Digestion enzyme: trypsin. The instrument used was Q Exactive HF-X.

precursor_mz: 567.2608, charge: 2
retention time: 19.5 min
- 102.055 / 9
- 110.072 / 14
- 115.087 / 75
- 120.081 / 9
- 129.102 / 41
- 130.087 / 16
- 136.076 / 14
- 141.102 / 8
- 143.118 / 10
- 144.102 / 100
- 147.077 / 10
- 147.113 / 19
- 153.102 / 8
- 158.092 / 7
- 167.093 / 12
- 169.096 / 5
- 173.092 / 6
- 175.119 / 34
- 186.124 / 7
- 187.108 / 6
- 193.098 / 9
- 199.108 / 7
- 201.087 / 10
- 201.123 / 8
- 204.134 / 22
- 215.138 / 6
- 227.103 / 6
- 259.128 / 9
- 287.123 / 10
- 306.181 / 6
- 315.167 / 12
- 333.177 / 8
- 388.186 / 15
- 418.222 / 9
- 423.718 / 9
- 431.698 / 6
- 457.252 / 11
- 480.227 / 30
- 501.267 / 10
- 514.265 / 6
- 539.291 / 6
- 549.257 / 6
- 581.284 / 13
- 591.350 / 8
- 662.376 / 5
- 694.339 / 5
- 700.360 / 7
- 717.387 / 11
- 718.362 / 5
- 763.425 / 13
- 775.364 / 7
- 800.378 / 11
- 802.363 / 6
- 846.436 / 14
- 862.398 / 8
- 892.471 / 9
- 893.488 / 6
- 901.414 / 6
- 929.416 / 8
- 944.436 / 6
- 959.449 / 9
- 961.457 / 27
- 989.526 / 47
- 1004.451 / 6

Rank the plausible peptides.
SSPSH(+57.02)YGWR (confidence 90%)

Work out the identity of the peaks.
175.119 y1, 480.227 y7 2+, 388.186 y5 2+, 110.072 imm(H), 136.076 imm(Y), 581.284 y4, 147.077 a2, 959.449 y7, 418.222 y3, 862.398 y6, 775.364 y5, 158.092 y1-NH3, 431.698 y6 2+